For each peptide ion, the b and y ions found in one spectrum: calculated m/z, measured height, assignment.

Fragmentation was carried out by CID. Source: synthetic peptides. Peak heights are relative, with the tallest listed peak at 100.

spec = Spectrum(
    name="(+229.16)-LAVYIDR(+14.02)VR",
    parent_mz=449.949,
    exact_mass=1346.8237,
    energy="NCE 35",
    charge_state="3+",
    peaks=[(175.119, 39, "y1"), (222.656, 100, "y3^2"), (274.187, 19, "y2"), (280.169, 3, "y4^2"), (336.711, 9, "y5^2"), (343.254, 12, "b1"), (414.291, 35, "b2"), (418.243, 8, "y6^2"), (444.304, 37, "y3"), (467.777, 14, "y7^2"), (503.296, 29, "y8^2"), (513.360, 89, "b3"), (537.829, 79, "b7^2"), (559.331, 23, "y4"), (587.363, 62, "b8^2"), (672.415, 4, "y5"), (676.423, 67, "b4"), (789.507, 6, "b5"), (835.478, 2, "y6"), (904.534, 40, "b6")]
)

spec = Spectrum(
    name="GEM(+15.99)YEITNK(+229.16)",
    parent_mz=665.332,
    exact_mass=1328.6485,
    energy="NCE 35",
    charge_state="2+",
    peaks=[(334.107, 9, "b3"), (376.276, 35, "y1"), (417.250, 2, "y5^2"), (490.319, 47, "y2"), (497.170, 10, "b4"), (498.782, 1, "y6^2"), (572.299, 24, "y7^2"), (591.366, 100, "y3"), (626.213, 42, "b5"), (636.821, 65, "y8^2"), (704.450, 41, "y4"), (739.297, 57, "b6"), (833.493, 18, "y5"), (840.344, 26, "b7"), (954.387, 11, "b8"), (996.556, 14, "y6")]
)

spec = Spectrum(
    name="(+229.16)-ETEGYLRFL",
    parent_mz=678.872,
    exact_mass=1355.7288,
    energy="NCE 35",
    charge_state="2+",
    peaks=[(356.213, 1, "y5^2"), (359.213, 33, "b1"), (384.724, 1, "y6^2"), (435.271, 8, "y3"), (460.260, 13, "b2"), (539.790, 2, "b7^2"), (548.355, 10, "y4"), (589.303, 48, "b3"), (613.324, 2, "b8^2"), (646.325, 27, "b4"), (711.419, 6, "y5"), (768.440, 85, "y6"), (809.388, 71, "b5"), (897.483, 20, "y7"), (922.472, 100, "b6"), (998.531, 68, "y8")]
)

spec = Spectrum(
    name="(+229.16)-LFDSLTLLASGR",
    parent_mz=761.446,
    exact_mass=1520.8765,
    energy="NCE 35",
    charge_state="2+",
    peaks=[(319.172, 2, "y3"), (343.254, 17, "b1"), (390.210, 4, "y4"), (490.323, 10, "b2"), (503.294, 5, "y5"), (605.350, 92, "b3"), (616.378, 6, "y6"), (692.382, 7, "b4"), (717.425, 9, "y7"), (805.466, 8, "b5"), (830.509, 5, "y8"), (906.513, 10, "b6"), (917.541, 100, "y9"), (1019.597, 12, "b7"), (1032.568, 15, "y10"), (1132.682, 12, "b8"), (1179.637, 35, "y11"), (1203.719, 7, "b9"), (1290.751, 1, "b10"), (1347.772, 3, "b11")]
)

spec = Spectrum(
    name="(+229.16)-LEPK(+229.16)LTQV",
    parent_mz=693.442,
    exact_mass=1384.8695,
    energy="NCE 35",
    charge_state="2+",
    peaks=[(343.254, 20, "b1"), (457.797, 2, "y6^2"), (463.807, 13, "b4^2"), (472.297, 63, "b2"), (520.349, 27, "b5^2"), (569.350, 3, "b3"), (570.873, 42, "b6^2"), (634.903, 100, "b7^2"), (817.534, 3, "y5"), (914.587, 76, "y6"), (926.608, 3, "b4"), (1039.692, 4, "b5"), (1043.630, 23, "y7"), (1140.739, 3, "b6")]
)

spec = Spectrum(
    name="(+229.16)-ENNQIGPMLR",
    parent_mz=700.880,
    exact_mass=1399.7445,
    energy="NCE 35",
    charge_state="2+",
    peaks=[(287.163, 2, "y5^2"), (288.203, 7, "y2"), (343.705, 4, "y6^2"), (359.213, 42, "b1"), (407.734, 2, "y7^2"), (419.243, 2, "y3"), (473.256, 33, "b2"), (516.296, 25, "y4"), (573.318, 74, "y5"), (587.299, 44, "b3"), (686.402, 39, "y6"), (715.357, 96, "b4"), (814.460, 26, "y7"), (828.441, 100, "b5"), (885.463, 86, "b6"), (928.503, 26, "y8"), (982.516, 4, "b7"), (1042.546, 53, "y9"), (1113.556, 32, "b8"), (1226.640, 39, "b9")]
)

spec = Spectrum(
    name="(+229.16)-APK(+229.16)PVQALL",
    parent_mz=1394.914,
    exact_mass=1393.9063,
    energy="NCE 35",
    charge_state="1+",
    peaks=[(640.403, 1, "y6"), (755.518, 31, "b3"), (951.639, 13, "b5"), (997.661, 2, "y7"), (1079.698, 18, "b6"), (1094.714, 100, "y8"), (1150.735, 22, "b7"), (1263.819, 34, "b8")]
)

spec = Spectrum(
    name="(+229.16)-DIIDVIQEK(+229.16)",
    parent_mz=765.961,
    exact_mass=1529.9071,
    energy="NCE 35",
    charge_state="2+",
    peaks=[(345.197, 28, "b1"), (373.734, 1, "y4^2"), (376.276, 19, "y1"), (458.281, 27, "b2"), (505.318, 17, "y2"), (537.324, 1, "y7^2"), (571.365, 16, "b3"), (633.377, 30, "y3"), (686.392, 100, "b4"), (746.461, 33, "y4"), (785.461, 28, "b5"), (845.529, 63, "y5"), (898.545, 26, "b6"), (960.556, 32, "y6"), (1026.603, 14, "b7"), (1073.640, 28, "y7"), (1155.646, 15, "b8"), (1186.724, 16, "y8")]
)

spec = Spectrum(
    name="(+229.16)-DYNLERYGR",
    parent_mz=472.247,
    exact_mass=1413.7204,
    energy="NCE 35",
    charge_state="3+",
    peaks=[(175.119, 10, "y1"), (198.106, 2, "y3^2"), (232.140, 5, "y2"), (276.156, 30, "y4^2"), (340.677, 3, "y5^2"), (345.197, 44, "b1"), (395.204, 25, "y3"), (397.219, 5, "y6^2"), (454.241, 14, "y7^2"), (508.260, 16, "b2"), (510.769, 14, "b6^2"), (535.773, 100, "y8^2"), (551.305, 6, "y4"), (592.301, 4, "b7^2"), (620.812, 23, "b8^2"), (622.303, 41, "b3"), (735.387, 10, "b4"), (864.430, 10, "b5")]
)

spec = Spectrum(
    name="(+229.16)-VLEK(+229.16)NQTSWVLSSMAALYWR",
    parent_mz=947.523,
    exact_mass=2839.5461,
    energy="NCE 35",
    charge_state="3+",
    peaks=[(329.239, 6, "b1"), (361.198, 4, "y2"), (442.323, 6, "b2"), (464.815, 4, "b4^2"), (499.250, 2, "y8^2"), (521.837, 11, "b5^2"), (524.262, 7, "y3"), (542.766, 2, "y9^2"), (571.365, 15, "b3"), (585.866, 11, "b6^2"), (636.390, 30, "b7^2"), (637.346, 11, "y4"), (648.842, 4, "y11^2"), (679.906, 50, "b8^2"), (708.383, 17, "y5"), (741.882, 7, "y12^2"), (772.945, 63, "b9^2"), (779.420, 17, "y6"), (785.398, 4, "y13^2"), (822.480, 100, "b10^2"), (835.922, 7, "y14^2"), (879.022, 78, "b11^2"), (899.951, 9, "y15^2"), (910.460, 28, "y7"), (922.538, 24, "b12^2"), (928.623, 15, "b4"), (956.972, 17, "y16^2"), (966.054, 4, "b13^2"), (997.492, 19, "y8"), (1031.574, 7, "b14^2"), (1042.666, 6, "b5"), (1067.093, 11, "b15^2"), (1084.524, 41, "y9"), (1102.611, 24, "b16^2"), (1135.601, 13, "y17^2"), (1159.153, 9, "b17^2"), (1170.725, 4, "b6"), (1197.609, 39, "y10"), (1200.123, 22, "y18^2"), (1240.685, 6, "b18^2"), (1256.665, 22, "y19^2"), (1271.772, 4, "b7"), (1296.677, 17, "y11"), (1333.724, 15, "b19^2"), (1358.804, 4, "b8"), (1482.756, 6, "y12"), (1569.788, 4, "y13"), (1670.836, 2, "y14")]
)

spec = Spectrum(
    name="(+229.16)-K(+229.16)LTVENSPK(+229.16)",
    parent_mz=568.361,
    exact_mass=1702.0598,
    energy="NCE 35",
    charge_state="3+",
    peaks=[(188.642, 2, "y1^2"), (237.168, 5, "y2^2"), (280.684, 3, "y3^2"), (294.218, 10, "b1^2"), (337.705, 3, "y4^2"), (350.760, 16, "b2^2"), (376.276, 40, "y1"), (401.284, 58, "b3^2"), (402.227, 21, "y5^2"), (450.818, 39, "b4^2"), (451.761, 6, "y6^2"), (473.328, 100, "y2"), (502.285, 9, "y7^2"), (515.339, 79, "b5^2"), (558.827, 74, "y8^2"), (560.361, 57, "y3"), (572.361, 34, "b6^2"), (587.428, 7, "b1"), (615.877, 85, "b7^2"), (664.403, 10, "b8^2"), (674.403, 40, "y4"), (700.512, 6, "b2"), (801.560, 5, "b3"), (803.446, 25, "y5"), (900.628, 6, "b4"), (902.514, 11, "y6"), (1003.562, 5, "y7"), (1029.671, 7, "b5"), (1116.646, 4, "y8"), (1143.714, 3, "b6"), (1230.746, 5, "b7")]
)

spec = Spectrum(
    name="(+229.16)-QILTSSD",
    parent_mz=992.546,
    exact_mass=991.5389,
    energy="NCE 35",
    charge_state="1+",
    peaks=[(358.229, 56, "b1"), (409.157, 1, "y4"), (471.313, 70, "b2"), (522.241, 1, "y5"), (584.397, 100, "b3"), (635.325, 1, "y6"), (685.445, 80, "b4"), (772.477, 55, "b5"), (859.509, 47, "b6")]
)